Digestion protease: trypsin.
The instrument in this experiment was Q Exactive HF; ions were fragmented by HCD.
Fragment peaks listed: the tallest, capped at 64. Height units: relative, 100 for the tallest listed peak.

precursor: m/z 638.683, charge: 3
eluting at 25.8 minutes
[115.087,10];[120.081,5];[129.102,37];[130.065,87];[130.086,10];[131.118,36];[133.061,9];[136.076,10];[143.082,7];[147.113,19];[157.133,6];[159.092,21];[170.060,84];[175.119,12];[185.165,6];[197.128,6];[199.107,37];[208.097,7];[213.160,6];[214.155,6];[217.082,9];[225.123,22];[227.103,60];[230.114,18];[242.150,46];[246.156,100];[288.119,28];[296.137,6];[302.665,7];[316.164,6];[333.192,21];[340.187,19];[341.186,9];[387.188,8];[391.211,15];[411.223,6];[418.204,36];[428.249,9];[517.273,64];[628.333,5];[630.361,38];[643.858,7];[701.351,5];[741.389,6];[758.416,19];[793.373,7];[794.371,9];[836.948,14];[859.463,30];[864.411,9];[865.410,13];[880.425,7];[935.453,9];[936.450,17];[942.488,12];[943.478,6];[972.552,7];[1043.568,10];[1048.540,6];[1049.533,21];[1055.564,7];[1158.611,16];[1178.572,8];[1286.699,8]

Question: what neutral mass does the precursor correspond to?
Neutral mass = 3 × (m/z − 1.00728) = 1913.027 Da.

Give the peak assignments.
  175.119 y1
  214.155 a2
  225.123 b2-NH3
  242.150 b2
  246.156 y2
  288.119 internal-SEA
  387.188 internal-SEAV
  418.204 y4
  428.249 internal-EAVK
  517.273 y5
  628.333 b6
  630.361 y6
  643.858 y12^2+
  741.389 y7-NH3
  758.416 y7
  836.948 y16^2+
  859.463 y8
  942.488 b9
  972.552 y9
  1055.564 b10
  1158.611 y11
  1286.699 y12

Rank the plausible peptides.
{"LQSEAVKDAITQIVGDAR": 0.99}

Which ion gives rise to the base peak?
At m/z 246.156 the ion is y2, which denotes the last 2 residues (AR), charge 1+.

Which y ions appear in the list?
y1, y2, y4, y5, y6, y7, y8, y9, y11, y12 and y16.

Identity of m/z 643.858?
m/z 643.858: y12^2+, the last 12 residues (KDAITQIVGDAR), charge 2+.

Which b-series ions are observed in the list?
b2, b6, b9 and b10.